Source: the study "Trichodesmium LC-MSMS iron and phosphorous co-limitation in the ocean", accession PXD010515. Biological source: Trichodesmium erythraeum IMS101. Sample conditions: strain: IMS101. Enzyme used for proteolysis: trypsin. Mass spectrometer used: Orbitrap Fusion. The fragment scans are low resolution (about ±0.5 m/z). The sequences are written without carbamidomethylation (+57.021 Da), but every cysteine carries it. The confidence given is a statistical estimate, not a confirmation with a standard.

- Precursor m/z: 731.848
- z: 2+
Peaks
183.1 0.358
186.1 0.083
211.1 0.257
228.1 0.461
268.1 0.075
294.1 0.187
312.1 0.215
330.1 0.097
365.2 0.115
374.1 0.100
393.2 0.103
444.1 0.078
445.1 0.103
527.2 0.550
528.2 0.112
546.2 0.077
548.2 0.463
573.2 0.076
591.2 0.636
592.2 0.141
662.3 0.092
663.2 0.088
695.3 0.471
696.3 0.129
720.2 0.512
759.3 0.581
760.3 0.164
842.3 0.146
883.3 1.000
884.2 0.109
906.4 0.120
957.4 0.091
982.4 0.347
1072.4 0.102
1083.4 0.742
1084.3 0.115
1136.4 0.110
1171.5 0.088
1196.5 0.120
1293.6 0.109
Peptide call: INVDDFPAPEM(+15.99)AK (prob. 0.99)
Mods: oxidation on M11
Elemental formula: C64H99N15O22S
From protein: Peptidase-like (Tery_1892, Q114C6)
Ions assigned: 211.1 b(2)-NH3 | 228.1 b(2) | 365.2 y(3) | 573.2 y(5)-H2O | 591.2 y(5) | 592.2 y(5) isotope | 662.3 y(6) | 759.3 y(7) | 760.3 y(7) isotope | 906.4 y(8) | 1136.4 y(10)